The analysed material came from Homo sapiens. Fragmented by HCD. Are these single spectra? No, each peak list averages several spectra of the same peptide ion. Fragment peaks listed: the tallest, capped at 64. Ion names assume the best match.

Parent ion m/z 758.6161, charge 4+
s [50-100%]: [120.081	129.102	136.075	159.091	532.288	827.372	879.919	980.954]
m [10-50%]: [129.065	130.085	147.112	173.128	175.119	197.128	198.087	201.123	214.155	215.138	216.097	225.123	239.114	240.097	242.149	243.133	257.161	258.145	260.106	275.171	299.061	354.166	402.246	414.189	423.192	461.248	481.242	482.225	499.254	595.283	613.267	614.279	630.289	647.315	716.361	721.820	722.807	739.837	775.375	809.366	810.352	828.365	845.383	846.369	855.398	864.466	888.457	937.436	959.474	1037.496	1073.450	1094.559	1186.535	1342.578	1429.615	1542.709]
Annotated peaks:
y1 +K	147.11
y2 +Q	275.17
y3 +W	461.25
y4 +A	532.29
y5 +D	647.32
y6 +Q	775.38
y7 +L	888.46
y16^2	937.44
y17^2 +S	980.95
y18^2 +I	1037.50
b2 +QI	242.15
b4 +EQ	499.25
b5 +M	630.29
b7 +QS	845.38
b15^2	879.92
y1-18	129.10
y1-17	130.09
y2-18	257.16
y2-17	258.15
b2-17	225.12
b3-17	354.17
b4-18	481.24
b4-17	482.23
b5-17	613.27
b7-18	827.37
b7-17	828.37
a2	214.16
int. SL-28	173.13
int. QS-18	198.09
int. SL	201.12
int. IE-28	215.14
int. QS	216.10
int. IE	243.13
int. QM	260.11
immonium W	159.09
b5-17 13C	614.28
Interpretation: QIEQMQSLISDAEERGEQALQDAWQK (very high)
Formula: C127H203N37O47S | Monoisotopic mass: 3030.4353 Da | Share of listed intensity explained: 64% | Protein: Keratin, type II cytoskeletal 1b (KRT77, Q7Z794) | Residues: 402-427 | Organism: Homo sapiens